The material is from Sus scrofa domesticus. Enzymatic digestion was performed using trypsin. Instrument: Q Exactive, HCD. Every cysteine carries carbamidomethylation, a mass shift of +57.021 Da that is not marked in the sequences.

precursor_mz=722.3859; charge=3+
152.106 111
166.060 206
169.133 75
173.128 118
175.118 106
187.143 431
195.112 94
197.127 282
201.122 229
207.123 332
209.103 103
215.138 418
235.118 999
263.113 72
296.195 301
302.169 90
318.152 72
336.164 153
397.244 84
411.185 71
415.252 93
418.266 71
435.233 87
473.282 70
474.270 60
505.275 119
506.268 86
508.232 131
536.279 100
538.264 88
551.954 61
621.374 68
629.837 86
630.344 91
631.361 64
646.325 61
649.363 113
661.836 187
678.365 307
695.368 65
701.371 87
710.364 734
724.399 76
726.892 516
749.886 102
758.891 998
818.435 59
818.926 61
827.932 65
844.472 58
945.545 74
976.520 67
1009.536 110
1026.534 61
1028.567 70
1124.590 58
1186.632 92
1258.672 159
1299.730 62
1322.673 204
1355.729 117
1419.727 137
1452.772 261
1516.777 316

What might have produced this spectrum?
LTVTPHPPPTDTTLRPM[Oxidation]FK
Confidence: 0.99

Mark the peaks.
- internal-TV-CO, 173.13
- a2, 187.14
- internal-PP, 195.11
- b2-H2O, 197.13
- internal-TV, 201.12
- internal-PH-CO, 207.12
- b2, 215.14
- internal-PH, 235.12
- b3-H2O, 296.20
- internal-TVT, 302.17
- internal-TPH-H2O, 318.15
- internal-TPH, 336.16
- b4-H2O, 397.24
- internal-PPTD, 411.19
- b4, 415.25
- internal-VTPH, 435.23
- y4-CH4SO, 474.27
- y8++, 505.28
- y4, 538.26
- y11-CH4SO++, 629.84
- y11-CH4SO++ isotope, 630.34
- b6-H2O, 631.36
- b6, 649.36
- y11++, 661.84
- y12-CH4SO++, 678.37
- y12++, 710.36
- y13-CH4SO++, 726.89
- y13-H2O++, 749.89
- y13++, 758.89
- y8-CH4SO, 945.55
- y8, 1009.54
- y18++, 1026.53
- y11-CH4SO, 1258.67
- y11, 1322.67
- y12-CH4SO, 1355.73
- y12, 1419.73
- y13-CH4SO, 1452.77
- y13, 1516.78

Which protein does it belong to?
Titin (A0A480SN35), residues 26555 to 26573 (other genes whose proteins hold it: 18).

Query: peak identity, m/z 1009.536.
Identity of m/z 1009.536: y8 - the last 8 residues (TTLRPMFK), charge 1+.

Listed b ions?
b2, b4 and b6.